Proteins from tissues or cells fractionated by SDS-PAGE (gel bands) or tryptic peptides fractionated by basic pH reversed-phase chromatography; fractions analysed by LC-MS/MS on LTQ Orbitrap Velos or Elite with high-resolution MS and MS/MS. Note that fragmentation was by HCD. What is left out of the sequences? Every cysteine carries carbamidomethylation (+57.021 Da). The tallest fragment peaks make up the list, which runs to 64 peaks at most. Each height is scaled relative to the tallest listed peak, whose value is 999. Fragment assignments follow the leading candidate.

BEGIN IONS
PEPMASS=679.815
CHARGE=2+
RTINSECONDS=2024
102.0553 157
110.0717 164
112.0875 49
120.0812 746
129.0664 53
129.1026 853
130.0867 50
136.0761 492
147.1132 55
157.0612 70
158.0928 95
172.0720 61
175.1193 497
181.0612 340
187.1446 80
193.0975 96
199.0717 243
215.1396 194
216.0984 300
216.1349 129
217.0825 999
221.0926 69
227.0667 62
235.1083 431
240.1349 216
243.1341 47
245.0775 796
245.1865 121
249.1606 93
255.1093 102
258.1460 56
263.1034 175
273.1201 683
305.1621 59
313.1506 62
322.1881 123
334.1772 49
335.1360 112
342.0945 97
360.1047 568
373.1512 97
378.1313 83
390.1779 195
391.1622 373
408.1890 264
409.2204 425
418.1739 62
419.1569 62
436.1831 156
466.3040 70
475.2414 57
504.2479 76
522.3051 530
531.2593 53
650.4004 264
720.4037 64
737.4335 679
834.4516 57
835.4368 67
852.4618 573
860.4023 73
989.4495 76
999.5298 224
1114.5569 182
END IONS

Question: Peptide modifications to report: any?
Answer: No reportable modification.

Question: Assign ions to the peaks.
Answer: 175.1193 = y1 | 322.1881 = y2 | 409.2204 = y3 | 522.3051 = y4 | 650.4004 = y5 | 737.4335 = y6 | 852.4618 = y7 | 999.5298 = y8 | 1114.5569 = y9 | 245.0775 = b2 | 360.1047 = b3 | 158.0928 = y1-NH3 | 305.1621 = y2-NH3 | 720.4037 = y6-NH3 | 834.4516 = y7-H2O | 835.4368 = y7-NH3 | 227.0667 = b2-H2O | 342.0945 = b3-H2O | 217.0825 = a2 | 216.1349 = SK internal | 235.1083 = SF internal | 263.1034 = DF internal | 378.1313 = DFD internal | 102.0553 = immonium E | 112.0875 = immonium R-NH3 | 120.0812 = immonium F

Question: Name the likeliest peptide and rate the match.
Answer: DEDFDSKLSFR (0.99)